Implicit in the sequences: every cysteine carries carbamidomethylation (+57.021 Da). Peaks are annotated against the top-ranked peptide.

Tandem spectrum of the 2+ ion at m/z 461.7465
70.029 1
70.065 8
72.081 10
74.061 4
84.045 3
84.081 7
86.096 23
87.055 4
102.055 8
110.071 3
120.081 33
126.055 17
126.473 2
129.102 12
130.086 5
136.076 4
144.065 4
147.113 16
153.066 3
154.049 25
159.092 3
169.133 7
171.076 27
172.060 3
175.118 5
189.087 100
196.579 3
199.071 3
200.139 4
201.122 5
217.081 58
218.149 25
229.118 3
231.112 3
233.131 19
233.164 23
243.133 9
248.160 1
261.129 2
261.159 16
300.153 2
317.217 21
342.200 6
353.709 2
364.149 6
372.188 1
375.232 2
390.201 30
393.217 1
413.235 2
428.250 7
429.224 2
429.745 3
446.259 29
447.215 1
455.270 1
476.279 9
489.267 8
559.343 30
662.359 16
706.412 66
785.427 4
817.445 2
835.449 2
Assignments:
imm. V	72.081
imm. E-H2O	84.045
imm. K-NH3	84.081
imm. L/I	86.096
imm. E	102.055
imm. F	120.081
y1-H2O	129.102
y1-NH3	130.086
y1	147.113
a2	189.087
b2-H2O	199.071
y2-H2O	200.139
y2-NH3	201.122
b2	217.081
y2	218.149
int EV	229.118
int FI-CO	233.164
int IE	243.133
int FI	261.159
int EVA	300.153
y3	317.217
int IEV	342.200
y6++	353.709
b3	364.149
int EFI-H2O	372.188
int EFI	390.201
int IEVA	413.235
y4-H2O	428.250
y4	446.259
int FIEV	489.267
y5	559.343
y6	706.412
y7-H2O	817.445
y7	835.449
Peptide matches:
  SEFIEVAK: 99%
PTMs: none | Chemical formula: C42H67N9O14 | Error: -2.5 ppm | Explained intensity: 75% | Bonds covered: 7 of 7 | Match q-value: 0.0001 | Observed mass: 921.478 Da | Stretches of unproven order: none

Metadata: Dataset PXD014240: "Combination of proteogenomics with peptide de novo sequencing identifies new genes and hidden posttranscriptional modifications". The analysed material came from Sordaria macrospora. Proteins were digested with trypsin.